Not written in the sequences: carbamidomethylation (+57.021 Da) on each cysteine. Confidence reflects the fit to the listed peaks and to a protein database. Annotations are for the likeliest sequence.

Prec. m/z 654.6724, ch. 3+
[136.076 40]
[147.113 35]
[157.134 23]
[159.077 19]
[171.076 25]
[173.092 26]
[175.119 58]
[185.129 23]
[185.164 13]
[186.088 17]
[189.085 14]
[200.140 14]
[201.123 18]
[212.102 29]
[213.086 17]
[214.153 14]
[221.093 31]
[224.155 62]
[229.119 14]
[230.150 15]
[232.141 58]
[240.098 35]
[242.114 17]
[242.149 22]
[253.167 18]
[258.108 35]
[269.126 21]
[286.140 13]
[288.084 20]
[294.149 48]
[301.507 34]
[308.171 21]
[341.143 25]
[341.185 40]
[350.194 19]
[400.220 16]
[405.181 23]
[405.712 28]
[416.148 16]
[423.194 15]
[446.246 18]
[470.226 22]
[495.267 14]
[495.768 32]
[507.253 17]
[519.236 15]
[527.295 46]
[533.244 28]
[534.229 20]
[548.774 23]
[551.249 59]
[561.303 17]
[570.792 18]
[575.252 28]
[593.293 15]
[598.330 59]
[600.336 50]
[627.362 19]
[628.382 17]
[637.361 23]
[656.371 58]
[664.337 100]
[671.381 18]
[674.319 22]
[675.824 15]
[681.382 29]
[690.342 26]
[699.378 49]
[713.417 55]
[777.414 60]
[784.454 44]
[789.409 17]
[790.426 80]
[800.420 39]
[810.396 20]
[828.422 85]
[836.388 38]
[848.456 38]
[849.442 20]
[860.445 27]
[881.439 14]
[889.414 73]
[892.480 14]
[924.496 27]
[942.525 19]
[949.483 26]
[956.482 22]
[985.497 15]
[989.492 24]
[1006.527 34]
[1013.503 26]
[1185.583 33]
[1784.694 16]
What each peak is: 147.113 y1, 212.102 y3 2+, 230.150 y2-CH4SO, 253.167 b2-NH3, 294.149 y2, 341.185 b6-H2O 2+, 350.194 b6 2+, 405.181 y3-H2O, 405.712 b7-H2O 2+, 423.194 y3, 470.226 b8-NH3 2+, 507.253 b9 2+, 527.295 b4, 533.244 y4-H2O, 534.229 y4-NH3, 548.774 b10-H2O 2+, 551.249 y4, 593.293 b11 2+, 598.330 b5, 600.336 y5-CH4SO, 664.337 y5, 671.381 a6, 674.319 y12-NH3 2+, 699.378 b6, 713.417 y6-CH4SO, 777.414 y6, 784.454 y7-CH4SO, 810.396 b7-H2O, 828.422 b7, 848.456 y7, 942.525 y9-CH4SO, 956.482 b8, 989.492 y9-NH3, 1006.527 y9, 1013.503 b9, 1185.583 b11
Call: LRQEATEQGTAIIQEM(ox)K
Conf.: almost certain
Mods: oxidation on M16; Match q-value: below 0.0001; Precursor neutral mass: 1960.995 Da; Order not fixed by the main ion series: L1-E4

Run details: Sample source (organism): Streptomyces peucetius subsp. caesius. Cleaved with trypsin. Instrument = Q Exactive HF; fragmentation = HCD.